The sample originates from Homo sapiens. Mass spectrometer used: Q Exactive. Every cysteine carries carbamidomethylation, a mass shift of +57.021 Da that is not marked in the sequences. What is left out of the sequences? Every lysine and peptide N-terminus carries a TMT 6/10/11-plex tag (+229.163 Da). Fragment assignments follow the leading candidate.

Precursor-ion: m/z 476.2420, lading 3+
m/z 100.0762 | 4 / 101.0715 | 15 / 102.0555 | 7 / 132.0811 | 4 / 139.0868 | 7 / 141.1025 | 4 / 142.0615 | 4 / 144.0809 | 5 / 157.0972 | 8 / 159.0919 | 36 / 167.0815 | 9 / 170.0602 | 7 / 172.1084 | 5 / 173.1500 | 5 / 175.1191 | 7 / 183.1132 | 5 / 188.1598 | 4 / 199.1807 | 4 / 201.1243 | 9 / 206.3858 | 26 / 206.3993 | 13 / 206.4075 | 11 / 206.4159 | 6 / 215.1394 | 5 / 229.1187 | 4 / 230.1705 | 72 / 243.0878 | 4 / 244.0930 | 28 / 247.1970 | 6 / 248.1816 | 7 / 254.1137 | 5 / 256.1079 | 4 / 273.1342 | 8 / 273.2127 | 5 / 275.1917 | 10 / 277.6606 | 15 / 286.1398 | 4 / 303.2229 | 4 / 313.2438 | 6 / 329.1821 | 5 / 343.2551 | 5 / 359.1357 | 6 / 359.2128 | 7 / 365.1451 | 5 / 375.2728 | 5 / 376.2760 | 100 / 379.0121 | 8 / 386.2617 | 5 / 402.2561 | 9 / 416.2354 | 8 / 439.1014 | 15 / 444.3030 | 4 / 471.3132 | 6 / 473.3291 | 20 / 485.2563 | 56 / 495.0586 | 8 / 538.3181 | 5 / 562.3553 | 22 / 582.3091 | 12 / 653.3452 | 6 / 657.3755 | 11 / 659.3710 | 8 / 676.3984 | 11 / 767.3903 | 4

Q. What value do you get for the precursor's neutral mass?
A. 1425.704 Da, from (m/z − 1.00728) × 3.

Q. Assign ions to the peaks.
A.
376.2760: y1+ +K
562.3553: y2+ +W
676.3984: y3+ +N
359.2128: b1+ +E
416.2354: b2+ +G
659.3710: y3-NH3+
485.2563: b3-H3PO4+
582.3091: b4-H3PO4+
653.3452: b5-H3PO4+
767.3903: b6-H3PO4+
102.0555: imm. E
159.0919: imm. W
230.1705: whole tag

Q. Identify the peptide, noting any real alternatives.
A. EGS(+79.97)PANWK [99%]

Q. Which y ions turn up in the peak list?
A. y1, y2 and y3.

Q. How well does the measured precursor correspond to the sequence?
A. Taking 476.2426 as the calculated m/z, the error equals -1.2 ppm.